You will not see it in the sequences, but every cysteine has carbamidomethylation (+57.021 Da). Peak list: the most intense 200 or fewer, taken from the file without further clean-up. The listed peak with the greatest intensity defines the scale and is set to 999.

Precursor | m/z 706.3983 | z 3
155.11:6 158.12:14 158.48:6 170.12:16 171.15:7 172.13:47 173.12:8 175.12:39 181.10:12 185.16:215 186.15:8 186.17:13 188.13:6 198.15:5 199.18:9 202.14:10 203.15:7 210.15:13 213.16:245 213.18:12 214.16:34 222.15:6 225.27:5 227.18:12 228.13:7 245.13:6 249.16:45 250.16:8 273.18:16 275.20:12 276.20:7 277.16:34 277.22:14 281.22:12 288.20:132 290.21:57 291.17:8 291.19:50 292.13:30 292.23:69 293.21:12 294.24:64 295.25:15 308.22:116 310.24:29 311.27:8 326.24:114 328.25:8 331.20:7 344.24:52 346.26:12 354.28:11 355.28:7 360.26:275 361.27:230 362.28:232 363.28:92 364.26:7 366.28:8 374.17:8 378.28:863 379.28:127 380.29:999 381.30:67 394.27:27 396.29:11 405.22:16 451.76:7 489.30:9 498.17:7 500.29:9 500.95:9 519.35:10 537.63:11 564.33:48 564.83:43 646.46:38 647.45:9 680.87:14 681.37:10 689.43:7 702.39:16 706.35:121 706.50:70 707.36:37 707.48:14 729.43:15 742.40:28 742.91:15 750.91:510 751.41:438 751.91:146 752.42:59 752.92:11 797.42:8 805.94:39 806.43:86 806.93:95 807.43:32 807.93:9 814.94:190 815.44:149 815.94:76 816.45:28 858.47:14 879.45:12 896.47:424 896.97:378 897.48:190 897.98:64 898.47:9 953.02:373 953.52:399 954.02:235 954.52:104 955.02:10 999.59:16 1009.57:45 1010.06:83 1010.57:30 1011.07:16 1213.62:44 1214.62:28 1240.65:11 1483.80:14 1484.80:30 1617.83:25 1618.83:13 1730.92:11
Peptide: VLLYQPFELRELQAELR
Est. probability: 0.99
Lower-ranked matches: none found
Mass error: +2.4 ppm; Matched intensity: 54%; Bond coverage: 11 of 16; Source protein: Structure-specific endonuclease subunit SLX4 (SLX4, Q8IY92); Location: 1770-1786; Protein's organism: Homo sapiens; Neutral mass: 2116.173 Da
Peak assignments: 175.12 y1, 185.16 a2, 186.17 a2 M+1, 199.18 internal LL-CO, 213.16 b2, 214.16 b2 M+1, 227.18 internal LL, 245.13 internal PF, 249.16 internal LY-CO, 250.16 internal LY-CO M+1, 277.16 internal LY, 288.20 y2, 292.13 internal YQ, 326.24 b3, 374.17 internal PFE, 405.22 internal LYQ, 489.30 b4, 564.33 y9 2+, 564.83 y9 2+ M+1, 702.39 y11 2+, 729.43 y6, 742.40 y12-NH3 2+, 742.91 y12-NH3 2+ M+1, 750.91 y12 2+, 751.41 y12 2+ M+1, 751.91 y12 2+ M+2, 752.42 y12 2+ M+3, 805.94 y13-H2O 2+, 806.43 y13-NH3 2+, 806.93 y13-NH3 2+ M+1, 807.43 y13-NH3 2+ M+2, 807.93 y13-NH3 2+ M+3, 814.94 y13 2+, 815.44 y13 2+ M+1, 815.94 y13 2+ M+2, 816.45 y13 2+ M+3, 858.47 y7, 896.47 y14 2+, 896.97 y14 2+ M+1, 897.48 y14 2+ M+2, 897.98 y14 2+ M+3, 953.02 y15 2+, 953.52 y15 2+ M+1, 954.02 y15 2+ M+2, 954.52 y15 2+ M+3, 1009.57 y16 2+, 1483.80 y12-NH3

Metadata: Species sampled: Homo sapiens. The proteins underwent trypsin digestion. The peptide ions were fragmented by HCD.